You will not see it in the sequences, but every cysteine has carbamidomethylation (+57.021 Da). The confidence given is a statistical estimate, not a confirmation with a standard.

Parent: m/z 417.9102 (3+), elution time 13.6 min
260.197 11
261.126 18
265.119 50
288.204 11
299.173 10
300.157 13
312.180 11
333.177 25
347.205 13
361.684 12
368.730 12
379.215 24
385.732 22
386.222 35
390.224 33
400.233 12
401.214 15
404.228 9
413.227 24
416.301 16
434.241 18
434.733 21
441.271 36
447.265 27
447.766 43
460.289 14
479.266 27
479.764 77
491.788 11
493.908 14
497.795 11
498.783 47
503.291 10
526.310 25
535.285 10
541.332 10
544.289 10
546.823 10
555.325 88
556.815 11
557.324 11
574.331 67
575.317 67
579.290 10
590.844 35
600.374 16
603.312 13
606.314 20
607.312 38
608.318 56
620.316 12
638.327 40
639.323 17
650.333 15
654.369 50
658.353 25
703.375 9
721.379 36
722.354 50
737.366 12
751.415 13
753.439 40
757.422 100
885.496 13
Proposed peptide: AALDKVQLTHR
Confidence in the match: 99%
Modifications: none
Molecular formula: C54H94N18O16
Mass error: -0.6 ppm
Share of listed intensity explained: 22%
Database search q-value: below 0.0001
Protein: ABC transporter, ATP-binding protein (MXAN_4174, Q1D4S4)
Residues: 133-143
Taxon: Myxococcus xanthus
Measured neutral mass: 1250.709 Da
Stretches of unproven order: H10-R11
Fragment matches: 312.18: y2 | 413.23: y3 | 526.31: y4 | 654.37: y5 | 753.44: y6 | 441.27: y7^2 | 498.78: y8^2 | 555.33: y9^2 | 590.84: y10^2 | 300.16: internal ALD

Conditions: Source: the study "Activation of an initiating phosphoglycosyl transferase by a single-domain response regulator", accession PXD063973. Species of origin: Myxococcus xanthus DK 1622. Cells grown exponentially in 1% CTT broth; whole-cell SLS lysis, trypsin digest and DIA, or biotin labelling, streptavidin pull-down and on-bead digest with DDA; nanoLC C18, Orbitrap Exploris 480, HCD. Experimental condition: strain: DK1622 background; material: cells. Peptides were generated by digestion with trypsin. Fragment spectra were generated by HCD and measured on Orbitrap Exploris 480.